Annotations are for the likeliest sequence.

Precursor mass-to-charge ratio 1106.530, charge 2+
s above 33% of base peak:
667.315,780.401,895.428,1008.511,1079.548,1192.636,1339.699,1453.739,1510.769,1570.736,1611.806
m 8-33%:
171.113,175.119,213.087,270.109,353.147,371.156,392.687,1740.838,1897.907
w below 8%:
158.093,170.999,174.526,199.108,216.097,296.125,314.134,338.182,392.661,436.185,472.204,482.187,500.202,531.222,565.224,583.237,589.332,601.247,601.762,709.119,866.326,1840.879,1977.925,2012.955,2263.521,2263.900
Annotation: 158.093 [y(1)-NH3]; 171.113 [a(2)]; 175.119 [y(1)]; 199.108 [b(2)]; 213.087 [int(PN(+0.98))]; 216.097 [int(TN)]; 270.109 [int(PN(+0.98)G)]; 296.125 [b(3)-H2O]; 314.134 [b(3)]; 338.182 [y(2)]; 353.147 [b(4)-H2O]; 371.156 [b(4)]; 436.185 [int(GTNY)]; 472.204 [b(5)]; 500.202 [int(PN(+0.98)GTE)]; 583.237 [b(6)-H2O]; 601.247 [b(6)]; 667.315 [y(6)]; 780.401 [y(7)]; 895.428 [y(8)]; 1008.511 [y(9)]; 1079.548 [y(10)]; 1192.636 [y(11)]; 1339.699 [y(12)]; 1453.739 [y(13)]; 1510.769 [y(14)]; 1611.806 [y(15)]
Ranking:
* TPN(+0.98)GTETGNFLALDLGGTNYR | very high
Chemical formula: C95H146N26O35
Share of listed intensity explained: 81%
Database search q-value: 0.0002
Precursor neutral mass: 2211.045 Da

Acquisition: This one is from Schistosoma mansoni. The sample: material: esophageal fragment; time: adult, 45 days after mouse infection. Peptides were generated by digestion with trypsin.